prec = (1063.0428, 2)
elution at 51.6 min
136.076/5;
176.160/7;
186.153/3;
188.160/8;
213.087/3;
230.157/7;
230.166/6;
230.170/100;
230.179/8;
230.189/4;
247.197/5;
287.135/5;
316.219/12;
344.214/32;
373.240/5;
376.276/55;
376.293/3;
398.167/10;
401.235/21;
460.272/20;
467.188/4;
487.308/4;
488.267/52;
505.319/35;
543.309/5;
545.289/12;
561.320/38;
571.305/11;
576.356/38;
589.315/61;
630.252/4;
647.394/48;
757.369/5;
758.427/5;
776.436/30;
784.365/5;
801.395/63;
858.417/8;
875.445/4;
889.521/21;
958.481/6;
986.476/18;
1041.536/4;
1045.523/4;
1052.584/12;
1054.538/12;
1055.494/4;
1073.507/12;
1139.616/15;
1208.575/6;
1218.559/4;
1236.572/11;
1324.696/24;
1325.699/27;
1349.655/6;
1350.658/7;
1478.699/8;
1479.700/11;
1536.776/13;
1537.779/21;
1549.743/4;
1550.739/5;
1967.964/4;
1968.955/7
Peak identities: 230.170 [intact tag] | 801.395 [b6] | 589.315 [b4] | 376.276 [y1] | 488.267 [b3] | 647.394 [y4] | 576.356 [y3] | 561.320 [a4] | 505.319 [y2] | 344.214 [b1] | 776.436 [y5] | 1325.699 [y10 M+1] | 1324.696 [y10] | 889.521 [y6] | 401.235 [b2] | 1537.779 [y12 M+1] | 460.272 [a3] | 986.476 [b8] | 1139.616 [y8] | 1536.776 [y12] | 316.219 [a1] | 1052.584 [y7] | 1054.538 [parent-NH3(2+)] | 1073.507 [b9] | 1236.572 [b10] | 1479.700 [b12 M+1] | 571.305 [b4-H2O] | 398.167 [int PDGQ] | 858.417 [b7] | 1478.699 [b12] | 1350.658 [b11 M+1] | 958.481 [a8] | 1349.655 [b11] | 1208.575 [a10] | 136.076 [immonium Y] | 373.240 [a2] | 1550.739 [b13 M+1] | 758.427 [y5-H2O] | 784.365 [b6-NH3] | 1055.494 [b9-H2O] | 1218.559 [b10-H2O] | 1549.743 [b13] | 487.308 [y2-H2O] | 213.087 [int PD]
Peptide: [TMT6plex]-NGSTPDGQSYLEAAEK[TMT6plex]
Estimated probability: 99%
Next best: none
Chemical formula: C85[13C]8H147N21[15N]2O33
Monoisotopic mass: 2124.0741 Da
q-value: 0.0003
Protein match: RE44624p (BcDNA:RE44624, Q8MYY7)
Residues: 98-113
Neutral mass: 2124.071 Da
Stretches of unproven order: P5-D6

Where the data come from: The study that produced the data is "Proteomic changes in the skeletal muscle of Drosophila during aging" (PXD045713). The sample comes from Drosophila melanogaster. The sample: run type: fraction series; strain: w1118; material: thorax (skeletal muscle), male; mixed conditions: age 1 week and 8 weeks; fraction: 3. Proteins were cut into peptides with trypsin. The fragmentation method was HCD, and the measurements were made on Orbitrap Fusion.